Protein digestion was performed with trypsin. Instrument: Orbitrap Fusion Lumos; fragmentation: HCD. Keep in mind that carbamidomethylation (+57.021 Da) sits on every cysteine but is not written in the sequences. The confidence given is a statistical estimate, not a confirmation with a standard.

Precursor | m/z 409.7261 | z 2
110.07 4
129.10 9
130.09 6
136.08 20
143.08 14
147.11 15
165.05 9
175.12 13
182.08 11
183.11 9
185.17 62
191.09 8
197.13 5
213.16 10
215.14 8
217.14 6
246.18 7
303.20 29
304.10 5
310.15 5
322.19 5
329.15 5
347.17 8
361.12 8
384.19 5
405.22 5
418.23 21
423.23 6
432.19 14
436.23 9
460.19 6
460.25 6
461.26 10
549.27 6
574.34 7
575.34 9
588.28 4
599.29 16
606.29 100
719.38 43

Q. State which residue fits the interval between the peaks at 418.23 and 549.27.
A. The gap comes to 131.04. The residue that fits is methionine (M), residue mass 131.04.

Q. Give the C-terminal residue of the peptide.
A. Lysine, written K.

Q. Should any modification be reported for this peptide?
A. None.

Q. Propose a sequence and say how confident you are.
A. VLGMDGVK (0.99)

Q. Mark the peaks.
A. y1 at 147.11 | y2 at 246.18 | y3 at 303.20 | y4 at 418.23 | y5 at 549.27 | y6 at 606.29 | y7 at 719.38 | b2 at 213.16 | y1-H2O at 129.10 | y1-NH3 at 130.09 | y6-H2O at 588.28 | a2 at 185.17 | internal GMD at 304.10 | internal GMDG at 361.12